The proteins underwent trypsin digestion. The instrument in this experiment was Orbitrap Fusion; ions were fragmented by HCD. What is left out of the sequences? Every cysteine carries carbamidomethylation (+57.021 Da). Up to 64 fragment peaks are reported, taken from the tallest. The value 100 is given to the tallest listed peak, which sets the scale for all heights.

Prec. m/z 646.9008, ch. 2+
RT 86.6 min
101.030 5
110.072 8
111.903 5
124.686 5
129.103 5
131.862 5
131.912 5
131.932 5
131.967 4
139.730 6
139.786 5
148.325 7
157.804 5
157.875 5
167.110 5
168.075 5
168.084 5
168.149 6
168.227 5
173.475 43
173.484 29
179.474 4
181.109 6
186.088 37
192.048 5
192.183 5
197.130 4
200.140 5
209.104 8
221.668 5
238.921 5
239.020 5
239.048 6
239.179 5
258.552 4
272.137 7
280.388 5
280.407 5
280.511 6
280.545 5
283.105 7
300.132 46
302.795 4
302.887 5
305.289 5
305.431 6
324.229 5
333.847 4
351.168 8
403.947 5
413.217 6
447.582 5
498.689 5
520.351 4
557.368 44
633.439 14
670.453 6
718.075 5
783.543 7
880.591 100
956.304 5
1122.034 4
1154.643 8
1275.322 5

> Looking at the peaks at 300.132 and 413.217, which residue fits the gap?
The separation is 113.085, consistent with leucine or isoleucine (L/I) at residue mass 113.084.

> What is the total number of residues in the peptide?
Residue count: 12.

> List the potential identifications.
{"ANNIPLLPVLTK": 0.99}

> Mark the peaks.
- 129.10: y1-H2O
- 168.08: b2-H2O
- 186.09: b2
- 197.13: int PV
- 272.14: a3
- 283.11: b3-NH3
- 300.13: b3
- 324.23: int IPL
- 413.22: b4
- 520.35: int PLLPV
- 557.37: y5
- 633.44: int PLLPVL
- 670.45: y6
- 783.54: y7
- 880.59: y8

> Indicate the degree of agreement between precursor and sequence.
The calculated m/z comes out at 646.9005, for an error of +0.5 ppm.

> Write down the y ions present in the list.
y5, y6, y7 and y8.

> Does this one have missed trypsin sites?
Missed sites: 0.

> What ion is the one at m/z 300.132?
Identity of m/z 300.132: b3 - the first 3 residues (ANN), charge 1+.